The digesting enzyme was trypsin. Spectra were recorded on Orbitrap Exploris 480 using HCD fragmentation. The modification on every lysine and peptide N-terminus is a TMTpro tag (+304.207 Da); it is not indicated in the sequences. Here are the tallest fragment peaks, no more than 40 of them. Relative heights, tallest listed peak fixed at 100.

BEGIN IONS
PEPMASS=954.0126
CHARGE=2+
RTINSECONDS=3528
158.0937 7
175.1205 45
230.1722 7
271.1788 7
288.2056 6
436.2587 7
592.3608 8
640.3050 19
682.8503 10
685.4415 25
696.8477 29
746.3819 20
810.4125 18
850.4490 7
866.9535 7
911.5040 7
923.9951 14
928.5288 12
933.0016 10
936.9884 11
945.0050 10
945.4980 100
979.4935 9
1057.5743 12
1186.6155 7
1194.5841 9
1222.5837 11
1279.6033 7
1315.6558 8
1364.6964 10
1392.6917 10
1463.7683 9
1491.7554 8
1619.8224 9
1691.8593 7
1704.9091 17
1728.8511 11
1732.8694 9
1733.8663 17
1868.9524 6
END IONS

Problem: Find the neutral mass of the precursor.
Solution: 1906.011 Da; that is (m/z − 1.00728) times 2.

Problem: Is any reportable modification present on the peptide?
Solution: Nope.

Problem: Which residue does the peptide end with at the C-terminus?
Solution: That is arginine (R).

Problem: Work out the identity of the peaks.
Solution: 158.0937 is y1-NH3+; 175.1205 is y1+; 271.1788 is y2-NH3+; 288.2056 is y2+; 436.2587 is b1+; 592.3608 is b2+; 640.3050 is b8++; 685.4415 is y6+; 696.8477 is b9++; 746.3819 is b10++; 810.4125 is b11++; 850.4490 is b4+; 866.9535 is b12++; 911.5040 is y8-NH3+; 928.5288 is y8+; 945.0050 is precursor-H2O++; 945.4980 is precursor-NH3++; 979.4935 is b5+; 1057.5743 is y9+; 1186.6155 is y10+; 1194.5841 is a7+; 1222.5837 is b7+; 1279.6033 is b8+; 1315.6558 is y11+; 1364.6964 is a9+; 1392.6917 is b9+; 1463.7683 is a10+; 1491.7554 is b10+; 1619.8224 is b11+

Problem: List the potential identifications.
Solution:
#1 MREEENEGIVQLR (prob. 0.99)